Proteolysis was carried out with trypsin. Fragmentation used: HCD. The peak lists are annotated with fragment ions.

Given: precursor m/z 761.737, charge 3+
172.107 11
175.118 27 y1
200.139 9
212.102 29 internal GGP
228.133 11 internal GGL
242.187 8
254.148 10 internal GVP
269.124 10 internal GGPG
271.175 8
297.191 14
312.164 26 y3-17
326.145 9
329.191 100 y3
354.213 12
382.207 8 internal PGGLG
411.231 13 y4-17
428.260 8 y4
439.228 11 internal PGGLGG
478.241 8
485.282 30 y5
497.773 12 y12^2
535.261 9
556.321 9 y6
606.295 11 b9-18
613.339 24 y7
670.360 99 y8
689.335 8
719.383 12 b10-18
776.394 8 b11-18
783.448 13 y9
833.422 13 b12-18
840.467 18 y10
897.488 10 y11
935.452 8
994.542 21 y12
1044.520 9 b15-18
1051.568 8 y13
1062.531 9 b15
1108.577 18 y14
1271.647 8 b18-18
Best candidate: AGGLGGPGGLGGPGGLGGPGGLGGAGVPGR 90%
PTMs: none
Chemical formula: C97H159N33O31
Share of listed intensity explained: 85%
Bond coverage: 14 of 29
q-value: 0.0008
Observed mass: 2282.189 Da